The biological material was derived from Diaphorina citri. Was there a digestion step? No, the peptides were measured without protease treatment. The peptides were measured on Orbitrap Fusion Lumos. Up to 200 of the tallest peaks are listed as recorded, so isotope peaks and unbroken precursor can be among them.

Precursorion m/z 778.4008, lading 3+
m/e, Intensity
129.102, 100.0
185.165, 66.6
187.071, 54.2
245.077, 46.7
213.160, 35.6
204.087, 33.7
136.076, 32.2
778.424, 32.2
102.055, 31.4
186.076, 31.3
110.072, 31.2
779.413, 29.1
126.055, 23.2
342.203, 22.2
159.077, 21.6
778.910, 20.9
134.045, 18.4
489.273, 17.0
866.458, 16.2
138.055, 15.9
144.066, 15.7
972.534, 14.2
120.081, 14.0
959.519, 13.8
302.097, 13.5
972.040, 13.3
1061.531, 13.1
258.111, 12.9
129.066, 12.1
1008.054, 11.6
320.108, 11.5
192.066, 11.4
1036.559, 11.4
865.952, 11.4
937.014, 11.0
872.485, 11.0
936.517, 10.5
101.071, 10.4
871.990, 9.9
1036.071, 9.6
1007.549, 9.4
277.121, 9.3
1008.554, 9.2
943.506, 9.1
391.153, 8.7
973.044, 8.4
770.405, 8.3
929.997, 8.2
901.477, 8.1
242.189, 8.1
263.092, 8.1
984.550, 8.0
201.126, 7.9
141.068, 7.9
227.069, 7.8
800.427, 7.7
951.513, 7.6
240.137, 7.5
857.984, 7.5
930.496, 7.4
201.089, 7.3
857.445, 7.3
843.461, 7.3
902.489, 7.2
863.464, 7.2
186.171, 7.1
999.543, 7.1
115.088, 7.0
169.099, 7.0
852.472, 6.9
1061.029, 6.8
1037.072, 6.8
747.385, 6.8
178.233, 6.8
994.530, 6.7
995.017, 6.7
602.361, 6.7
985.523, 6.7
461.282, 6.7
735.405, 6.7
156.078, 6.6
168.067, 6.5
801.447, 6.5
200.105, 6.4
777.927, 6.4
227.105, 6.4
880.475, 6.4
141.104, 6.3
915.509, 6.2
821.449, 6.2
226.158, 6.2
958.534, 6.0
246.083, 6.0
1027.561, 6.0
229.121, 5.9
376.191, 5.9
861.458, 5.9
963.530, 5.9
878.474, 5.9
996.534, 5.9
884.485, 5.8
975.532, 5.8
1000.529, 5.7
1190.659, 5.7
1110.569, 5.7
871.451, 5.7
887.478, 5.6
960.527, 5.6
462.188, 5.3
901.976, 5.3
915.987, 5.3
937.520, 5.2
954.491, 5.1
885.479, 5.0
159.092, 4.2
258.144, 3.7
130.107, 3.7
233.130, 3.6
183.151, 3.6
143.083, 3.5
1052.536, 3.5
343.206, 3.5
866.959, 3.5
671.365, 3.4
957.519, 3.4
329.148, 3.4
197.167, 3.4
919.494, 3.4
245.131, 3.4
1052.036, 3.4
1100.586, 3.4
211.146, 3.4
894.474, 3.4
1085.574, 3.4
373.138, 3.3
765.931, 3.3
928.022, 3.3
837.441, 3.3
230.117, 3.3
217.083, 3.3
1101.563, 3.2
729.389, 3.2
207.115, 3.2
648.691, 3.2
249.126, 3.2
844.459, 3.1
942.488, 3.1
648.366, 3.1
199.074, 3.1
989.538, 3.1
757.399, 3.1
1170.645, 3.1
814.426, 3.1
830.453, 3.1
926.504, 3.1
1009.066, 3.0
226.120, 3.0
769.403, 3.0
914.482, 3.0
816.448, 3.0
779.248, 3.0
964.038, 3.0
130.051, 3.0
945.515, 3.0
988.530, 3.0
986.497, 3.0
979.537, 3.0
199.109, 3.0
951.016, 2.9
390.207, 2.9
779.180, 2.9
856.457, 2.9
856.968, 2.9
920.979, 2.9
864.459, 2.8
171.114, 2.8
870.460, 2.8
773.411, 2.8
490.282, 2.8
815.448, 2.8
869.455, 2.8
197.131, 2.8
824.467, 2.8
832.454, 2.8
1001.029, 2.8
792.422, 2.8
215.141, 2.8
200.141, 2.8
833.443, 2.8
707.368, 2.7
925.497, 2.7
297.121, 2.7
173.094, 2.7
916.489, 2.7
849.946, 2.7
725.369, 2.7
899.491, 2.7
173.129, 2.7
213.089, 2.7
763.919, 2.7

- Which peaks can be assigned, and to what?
  102.055 -> immonium E | 120.081 -> immonium F | 134.045 -> y1 | 185.165 -> a2 | 186.171 -> a2 13C | 200.105 -> internal AAG | 213.160 -> b2 | 245.077 -> y2-H2O | 246.083 -> y2-H2O 13C | 258.111 -> internal AGE | 263.092 -> y2 | 302.097 -> y3-H2O | 320.108 -> y3 | 329.148 -> internal EAAG | 342.203 -> b3 | 343.206 -> b3 13C | 373.138 -> y4-H2O | 376.191 -> internal VEF | 390.207 -> internal EFL | 391.153 -> y4 | 461.282 -> a4 | 462.188 -> y5 | 489.273 -> b4 | 602.361 -> b5 | 815.448 -> b14^2 | 863.464 -> b15-NH3^2 | 871.990 -> b15^2 | 872.485 -> b15^2 13C | 936.517 -> b16^2 | 937.014 -> b16^2 13C | 937.520 -> b16^2 13C2 | 942.488 -> b8-NH3 | 959.519 -> b8 | 960.527 -> b8 13C | 963.530 -> b17-NH3^2 | 964.038 -> b17-NH3^2 13C | 972.040 -> b17^2 | 972.534 -> b17^2 13C | 973.044 -> b17^2 13C2 | 1007.549 -> b18^2 | 1008.054 -> b18^2 13C | 1008.554 -> b18^2 13C2 | 1027.561 -> b19-NH3^2 | 1036.071 -> b19^2 | 1052.036 -> y19-H2O^2 | 1052.536 -> y19-H2O^2 13C | 1061.029 -> y19^2 | 1061.531 -> y19^2 13C | 1100.586 -> b20^2 | 1101.563 -> y20-H2O^2 | 1110.569 -> y20^2

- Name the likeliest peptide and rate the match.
  IVEFLKNDIKKEDGLEAAGED - confident, 99%

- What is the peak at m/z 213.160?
  Ion: b2. m/z: 213.160. Corresponds to the first 2 residues (IV), charge 1+.

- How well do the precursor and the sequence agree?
  From the calculated m/z, 778.4006, an error of +0.3 ppm follows.

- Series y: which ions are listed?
  y1, y2, y3, y4, y5, y19 and y20.

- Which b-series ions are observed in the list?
  b2, b3, b4, b5, b8, b14, b15, b16, b17, b18, b19 and b20.